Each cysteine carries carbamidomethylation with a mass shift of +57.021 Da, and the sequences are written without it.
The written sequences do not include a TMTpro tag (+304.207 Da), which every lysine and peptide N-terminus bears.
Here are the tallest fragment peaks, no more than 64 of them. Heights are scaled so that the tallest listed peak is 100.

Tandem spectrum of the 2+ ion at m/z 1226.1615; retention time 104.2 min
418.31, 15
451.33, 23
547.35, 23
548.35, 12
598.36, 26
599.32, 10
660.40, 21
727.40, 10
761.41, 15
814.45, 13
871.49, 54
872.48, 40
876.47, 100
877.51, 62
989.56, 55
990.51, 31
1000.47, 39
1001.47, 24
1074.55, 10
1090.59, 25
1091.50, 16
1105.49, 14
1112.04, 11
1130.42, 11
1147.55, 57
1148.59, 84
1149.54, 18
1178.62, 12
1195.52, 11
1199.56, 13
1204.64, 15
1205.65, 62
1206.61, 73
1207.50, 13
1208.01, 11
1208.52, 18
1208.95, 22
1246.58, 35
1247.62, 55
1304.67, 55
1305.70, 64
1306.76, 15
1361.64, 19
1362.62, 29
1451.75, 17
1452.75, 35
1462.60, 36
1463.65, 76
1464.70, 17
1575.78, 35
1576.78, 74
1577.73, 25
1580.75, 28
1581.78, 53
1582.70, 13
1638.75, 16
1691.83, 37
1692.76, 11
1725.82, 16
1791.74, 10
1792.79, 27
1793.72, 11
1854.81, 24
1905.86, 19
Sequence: LELTDITDVFEGSEFK (confidence 0.99)
Elemental formula: C99[13C]14H177N19[15N]4O36
Intensity explained: 48%
Bonds covered: 15 of 15
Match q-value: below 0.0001
Annotated peaks:
418.31, 15 b1
451.33, 23 y1
547.35, 23 b2
548.35, 12 none
598.36, 26 y2
599.32, 10 y2 M+1
660.40, 21 b3
727.40, 10 y3
761.41, 15 b4
814.45, 13 y4
871.49, 54 y5
872.48, 40 none
876.47, 100 b5
877.51, 62 b5 M+1
989.56, 55 b6
990.51, 31 b6 M+1
1000.47, 39 y6
1001.47, 24 y6 M+1
1074.55, 10 none
1090.59, 25 b7
1091.50, 16 b7 M+1
1105.49, 14 none
1112.04, 11 none
1130.42, 11 none
1147.55, 57 y7
1148.59, 84 none
1149.54, 18 none
1178.62, 12 none
1195.52, 11 none
1199.56, 13 none
1204.64, 15 none
1205.65, 62 b8
1206.61, 73 none
1207.50, 13 none
1208.01, 11 none
1208.52, 18 none
1208.95, 22 none
1246.58, 35 y8
1247.62, 55 none
1304.67, 55 b9
1305.70, 64 none
1306.76, 15 none
1361.64, 19 y9
1362.62, 29 none
1451.75, 17 b10
1452.75, 35 none
1462.60, 36 y10
1463.65, 76 none
1464.70, 17 none
1575.78, 35 y11
1576.78, 74 none
1577.73, 25 none
1580.75, 28 b11
1581.78, 53 none
1582.70, 13 none
1638.75, 16 none
1691.83, 37 none
1692.76, 11 none
1725.82, 16 none
1791.74, 10 y13
1792.79, 27 none
1793.72, 11 none
1854.81, 24 none
1905.86, 19 none

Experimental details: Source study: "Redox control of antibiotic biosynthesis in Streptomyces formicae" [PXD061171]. The sample derives from Streptomyces formicae. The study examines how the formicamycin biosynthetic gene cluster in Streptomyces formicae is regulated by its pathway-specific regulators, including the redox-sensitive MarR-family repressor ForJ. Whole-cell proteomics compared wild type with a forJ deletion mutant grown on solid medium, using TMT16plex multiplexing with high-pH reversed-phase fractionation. Sample conditions: material: whole-cell biomass; medium: SFM agar; time: 5 days growth. Enzyme used for proteolysis: trypsin. Note that the data were acquired on Orbitrap Eclipse with CID fragmentation. Expect fragment mass errors of up to 0.5 m/z.